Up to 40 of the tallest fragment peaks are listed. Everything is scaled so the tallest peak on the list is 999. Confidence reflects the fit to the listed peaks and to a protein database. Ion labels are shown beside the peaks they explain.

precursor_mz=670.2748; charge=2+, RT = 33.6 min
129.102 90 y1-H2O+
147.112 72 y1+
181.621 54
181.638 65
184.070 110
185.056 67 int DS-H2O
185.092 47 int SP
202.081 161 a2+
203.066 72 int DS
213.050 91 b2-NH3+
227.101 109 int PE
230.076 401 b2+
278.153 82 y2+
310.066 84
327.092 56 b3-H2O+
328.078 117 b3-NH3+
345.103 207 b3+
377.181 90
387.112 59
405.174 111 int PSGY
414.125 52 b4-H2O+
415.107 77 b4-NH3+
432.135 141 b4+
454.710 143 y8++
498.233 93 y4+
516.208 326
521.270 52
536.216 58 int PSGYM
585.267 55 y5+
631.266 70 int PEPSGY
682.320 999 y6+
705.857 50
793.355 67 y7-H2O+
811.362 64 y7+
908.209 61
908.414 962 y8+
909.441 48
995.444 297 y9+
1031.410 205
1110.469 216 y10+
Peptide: NDDSPEPSGYMK (0.99)
PTMs: none | Theoretical neutral mass: 1338.5398 Da | Precursor error: -3.5 ppm | Intensity explained: 81% | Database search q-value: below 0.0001 | Neutral mass: 1338.535 Da | Residues whose order the peaks leave open: N1-D2, G9-Y10

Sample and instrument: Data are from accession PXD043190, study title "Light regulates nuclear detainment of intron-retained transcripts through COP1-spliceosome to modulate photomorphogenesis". The biological source of the sample is Arabidopsis thaliana. Conditions of this sample: genotype: DCS2 overexpression (YFP tag); treatment: immunoprecipitation bait DCS2 (YFP tag). enzyme=trypsin. Note that the data were acquired on Orbitrap Fusion with HCD fragmentation.